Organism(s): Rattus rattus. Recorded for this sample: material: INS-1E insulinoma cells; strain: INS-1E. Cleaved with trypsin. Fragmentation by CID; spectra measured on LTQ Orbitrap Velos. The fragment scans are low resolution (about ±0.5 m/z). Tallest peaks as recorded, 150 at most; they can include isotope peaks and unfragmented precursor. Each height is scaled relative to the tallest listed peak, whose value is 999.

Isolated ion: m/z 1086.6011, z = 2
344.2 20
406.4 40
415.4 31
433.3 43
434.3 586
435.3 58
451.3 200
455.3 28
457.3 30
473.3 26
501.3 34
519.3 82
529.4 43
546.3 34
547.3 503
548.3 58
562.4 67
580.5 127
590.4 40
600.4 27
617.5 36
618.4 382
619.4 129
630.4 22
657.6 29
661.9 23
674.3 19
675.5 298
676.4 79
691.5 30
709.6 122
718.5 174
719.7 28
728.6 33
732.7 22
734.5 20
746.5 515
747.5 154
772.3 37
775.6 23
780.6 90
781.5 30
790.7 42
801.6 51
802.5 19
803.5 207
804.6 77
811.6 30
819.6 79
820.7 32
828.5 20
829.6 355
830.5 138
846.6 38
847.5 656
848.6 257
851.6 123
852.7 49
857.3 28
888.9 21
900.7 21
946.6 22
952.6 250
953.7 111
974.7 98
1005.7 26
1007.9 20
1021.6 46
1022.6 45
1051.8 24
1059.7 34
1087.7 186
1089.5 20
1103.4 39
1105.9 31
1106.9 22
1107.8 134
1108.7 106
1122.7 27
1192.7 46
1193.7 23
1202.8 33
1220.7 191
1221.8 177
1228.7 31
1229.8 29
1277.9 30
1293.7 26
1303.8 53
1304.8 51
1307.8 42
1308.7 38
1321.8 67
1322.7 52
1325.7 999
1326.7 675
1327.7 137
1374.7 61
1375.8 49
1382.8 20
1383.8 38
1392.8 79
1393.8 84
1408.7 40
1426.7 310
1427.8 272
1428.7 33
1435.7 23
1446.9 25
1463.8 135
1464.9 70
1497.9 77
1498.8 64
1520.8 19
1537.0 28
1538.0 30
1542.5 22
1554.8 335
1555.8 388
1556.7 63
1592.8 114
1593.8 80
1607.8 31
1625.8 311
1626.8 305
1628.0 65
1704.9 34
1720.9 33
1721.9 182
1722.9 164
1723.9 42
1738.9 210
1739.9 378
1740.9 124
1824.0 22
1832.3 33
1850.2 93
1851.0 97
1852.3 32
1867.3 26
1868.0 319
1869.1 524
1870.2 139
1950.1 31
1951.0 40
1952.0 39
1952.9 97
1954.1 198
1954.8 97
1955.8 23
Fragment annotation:
451.3: y1
580.5: y2
709.6: y3
780.6: y4
851.6: y5
952.6: y6
1228.7: y8
1325.7: y9
1426.7: y10
1497.9: y11
1554.8: y12
1625.8: y13
1738.9: y14
434.3: b1
547.3: b2
618.4: b3
675.5: b4
746.5: b5
847.5: b6
1220.7: b9
1321.8: b10
1392.8: b11
1463.8: b12
1592.8: b13
1721.9: b14
562.4: y2-H2O
691.5: y3-H2O
1307.8: y9-H2O
1408.7: y10-H2O
1607.8: y13-H2O
1720.9: y14-H2O
529.4: b2-H2O
600.4: b3-H2O
829.6: b6-H2O
1089.5: b8-H2O
1202.8: b9-H2O
1303.8: b10-H2O
1374.7: b11-H2O
519.3: a2
590.4: a3
718.5: a5
819.6: a6
1192.7: a9
1293.7: a10
435.3: b1+i
548.3: b2+i
619.4: b3+i
676.4: b4+i
747.5: b5+i
781.5: y4+i
830.5: b6-H2O+i
848.6: b6+i
852.7: y5+i
953.7: y6+i
1221.8: b9+i
1229.8: y8+i
1304.8: b10-H2O+i
1322.7: b10+i
1326.7: y9+i
1375.8: b11-H2O+i
1393.8: b11+i
1427.8: y10+i
1464.9: b12+i
1498.8: y11+i
1555.8: y12+i
1593.8: b13+i
1626.8: y13+i
1722.9: b14+i
Assignment: [iTRAQ8plex]-EIAGATPYITAAEEK[iTRAQ8plex]
ID confidence: secure, 99%
Alternatives: -
Mods: an iTRAQ 8-plex tag on the N-terminus and an iTRAQ 8-plex tag on K15
Molecular formula: C83[13C]14H158N22[15N]2O31
Monoisotopic mass: 2171.1935 Da
Precursor error: -2.7 ppm
Bonds covered: 13 of 14
Neutral mass: 2171.188 Da
Order not shown by the fragments: Y8-I9